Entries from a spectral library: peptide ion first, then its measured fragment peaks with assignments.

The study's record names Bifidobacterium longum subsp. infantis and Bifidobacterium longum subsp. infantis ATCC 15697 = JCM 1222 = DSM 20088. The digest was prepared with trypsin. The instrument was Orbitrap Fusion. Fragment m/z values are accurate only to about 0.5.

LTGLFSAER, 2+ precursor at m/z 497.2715
142.1	2	?
152.1	2	?
169.1	1	?
175.1	2	y1
187.2	9	a2
197.2	1	?
215.2	20	b2
216.2	2	?
254.1	7	b3-H2O
272.2	7	b3
304.2	4	y2
305.2	1	?
340.3	2	?
357.3	27	y3-H2O or a4
358.3	4	?
367.2	1	?
375.3	9	y3
376.2	1	y3+i
385.3	26	b4
386.3	5	b4+i
390.3	2	y7(2+)
419.3	3	?
440.7	5	y8(2+)
441.3	3	?
454.3	1	?
457.8	3	?
458.3	2	?
462.3	36	y4
463.3	8	y4+i
466.3	2	?
466.8	1	?
479.3	2	?
479.8	1	?
487.4	2	?
488.3	54	p-H2O(2+)
488.8	38	?
489.3	5	?
504.4	3	a5
514.3	4	b5-H2O
515.3	2	b5-H2O+i
532.4	16	b5
533.3	5	b5+i
591.3	1	?
601.4	3	b6-H2O
609.4	85	y5
610.3	27	y5+i
611.3	3	?
619.3	2	b6
620.3	1	b6+i
628.9	2	?
629.4	2	?
672.5	1	?
690.4	2	b7
722.4	7	y6
723.4	2	y6+i
779.5	100	y7
780.5	41	y7+i
781.5	3	?
801.5	1	?
819.4	2	b8
880.5	9	y8
881.5	4	y8+i
890.5	3	?
891.4	2	?
Probability correct: 99%

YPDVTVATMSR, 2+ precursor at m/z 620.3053
213.1	6	?
233.1	5	a2
261.1	6	b2
262.1	5	y2
312.2	12	?
313.2	2	?
376.2	16	b3
377.2	4	b3+i
393.2	8	y3
395.2	4	?
413.2	3	?
447.2	23	a4
448.2	6	?
475.2	26	b4
476.2	5	?
494.3	25	y4
495.3	6	y4+i
512.3	4	?
529.8	4	?
530.3	4	?
538.8	52	y10(2+)
539.3	27	?
539.8	4	?
548.3	3	?
558.3	8	b5-H2O
559.2	3	b5-H2O+i
565.3	56	y5
566.3	11	y5+i
567.2	2	?
576.3	6	b5
576.6	2	?
577.2	2	?
583.3	3	?
602.3	2	?
611.4	15	p-H2O(2+)
611.9	9	?
612.3	3	?
647.4	3	?
657.3	5	b6-H2O
658.4	2	?
664.4	33	y6
665.4	12	y6+i
666.4	2	?
675.4	10	b6
676.3	3	b6+i
728.4	5	b7-H2O
729.4	2	?
746.5	5	b7
765.4	100	y7
766.4	36	y7+i
767.4	6	?
796.9	3	?
797.4	3	?
829.4	3	b8-H2O
864.5	20	y8
865.5	9	y8+i
961.5	2	?
962.5	2	y9-NH3
979.6	47	y9
980.6	19	y9+i
981.5	5	?
1069.5	2	?
1076.6	8	y10
1077.6	5	y10+i
Probability correct: 90%
Competing matches: YPDVTVATM(+15.99)AR [5%]